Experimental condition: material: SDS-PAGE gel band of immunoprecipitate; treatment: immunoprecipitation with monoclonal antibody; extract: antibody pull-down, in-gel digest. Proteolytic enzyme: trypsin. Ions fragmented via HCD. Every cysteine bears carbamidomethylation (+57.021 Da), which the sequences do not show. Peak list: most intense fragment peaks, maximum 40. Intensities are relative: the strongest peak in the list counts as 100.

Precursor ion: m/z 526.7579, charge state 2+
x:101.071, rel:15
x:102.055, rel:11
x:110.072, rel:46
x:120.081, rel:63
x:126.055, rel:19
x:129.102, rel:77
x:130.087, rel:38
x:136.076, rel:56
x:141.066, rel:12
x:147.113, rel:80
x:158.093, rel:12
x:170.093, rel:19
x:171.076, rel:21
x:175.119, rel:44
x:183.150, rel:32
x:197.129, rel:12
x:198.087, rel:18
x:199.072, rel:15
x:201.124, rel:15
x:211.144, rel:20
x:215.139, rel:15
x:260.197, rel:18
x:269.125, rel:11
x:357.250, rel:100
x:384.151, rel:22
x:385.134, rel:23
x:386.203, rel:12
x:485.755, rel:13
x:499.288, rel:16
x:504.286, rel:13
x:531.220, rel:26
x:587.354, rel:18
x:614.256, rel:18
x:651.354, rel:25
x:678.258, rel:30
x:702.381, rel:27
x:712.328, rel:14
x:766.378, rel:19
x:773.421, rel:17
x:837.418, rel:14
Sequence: QSADFM[+15.9949]PLK
Conf.: 98%
Modified residues: oxidation on M6 | Formula: C46H73N11O15S | Theoretical neutral mass: 1051.5008 Da | Precursor mass error: +0.4 ppm | Intensity explained: 67% | Cleavages seen: 7 of 8 | Precursor neutral mass: 1051.501 Da
Annotated peaks: a(1) (101.071); imm(F) (120.081); y(1)-H2O (129.102); y(1)-NH3 (130.087); y(1) (147.113); int PL-CO (183.150); b(2)-H2O (198.087); b(2)-NH3 (199.072); int PL (211.144); y(2) (260.197); b(3)-H2O (269.125); y(3) (357.250); b(4)-H2O (384.151); b(4)-NH3 (385.134); y(4) (504.286); b(5)-H2O (531.220); y(5)-CH4SO (587.354); y(5) (651.354); b(6)-H2O (678.258); y(6)-CH4SO (702.381); y(6) (766.378); y(7)-CH4SO (773.421); y(7) (837.418)